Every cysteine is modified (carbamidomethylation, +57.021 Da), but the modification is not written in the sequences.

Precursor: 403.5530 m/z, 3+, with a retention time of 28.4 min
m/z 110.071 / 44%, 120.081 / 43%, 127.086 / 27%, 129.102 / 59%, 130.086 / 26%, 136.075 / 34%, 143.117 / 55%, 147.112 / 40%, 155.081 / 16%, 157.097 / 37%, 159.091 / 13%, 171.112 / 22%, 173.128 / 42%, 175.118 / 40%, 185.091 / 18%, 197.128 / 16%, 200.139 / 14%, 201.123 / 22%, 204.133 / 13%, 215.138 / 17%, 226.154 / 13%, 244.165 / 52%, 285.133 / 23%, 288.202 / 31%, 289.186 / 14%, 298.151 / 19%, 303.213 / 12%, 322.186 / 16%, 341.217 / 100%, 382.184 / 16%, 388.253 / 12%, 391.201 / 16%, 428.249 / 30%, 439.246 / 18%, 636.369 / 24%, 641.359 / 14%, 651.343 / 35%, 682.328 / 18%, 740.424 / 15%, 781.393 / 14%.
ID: SPFHVNVSPPK (confidence 99%)
Modified residues: none
Elemental formula: C56H85N15O15
Error: +1.8 ppm
Explained intensity: 57%
Source protein: Filamin-A-like (LOC116305872, A0A6P8IWE9)
Order not fixed by the main ion series: S1-P2
Fragment assignments:
m/z 110.071 / 44% [immonium H], 120.081 / 43% [immonium F], 127.086 / 27% [n/a], 129.102 / 59% [y1-H2O], 130.086 / 26% [y1-NH3], 136.075 / 34% [n/a], 143.117 / 55% [n/a], 147.112 / 40% [y1], 155.081 / 16% [n/a], 157.097 / 37% [a2], 159.091 / 13% [n/a], 171.112 / 22% [y3++], 173.128 / 42% [n/a], 175.118 / 40% [n/a], 185.091 / 18% [b2], 197.128 / 16% [n/a], 200.139 / 14% [n/a], 201.123 / 22% [n/a], 204.133 / 13% [n/a], 215.138 / 17% [n/a], 226.154 / 13% [y2-H2O], 244.165 / 52% [y2], 285.133 / 23% [int(FH)], 288.202 / 31% [n/a], 289.186 / 14% [n/a], 298.151 / 19% [n/a], 303.213 / 12% [n/a], 322.186 / 16% [n/a], 341.217 / 100% [y3], 382.184 / 16% [int(PFH)], 388.253 / 12% [n/a], 391.201 / 16% [b7++], 428.249 / 30% [y4], 439.246 / 18% [y8++], 636.369 / 24% [n/a], 641.359 / 14% [y6], 651.343 / 35% [n/a], 682.328 / 18% [b6], 740.424 / 15% [y7], 781.393 / 14% [b7].

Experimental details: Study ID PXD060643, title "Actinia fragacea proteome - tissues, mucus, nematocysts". The material is from Actinia fragacea. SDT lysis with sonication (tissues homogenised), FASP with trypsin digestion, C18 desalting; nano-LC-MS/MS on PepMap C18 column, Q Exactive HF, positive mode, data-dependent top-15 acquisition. Sample details: extract: SDT buffer protein extract, trypsin digest. The protease here was trypsin. Instrument used: Q Exactive HF.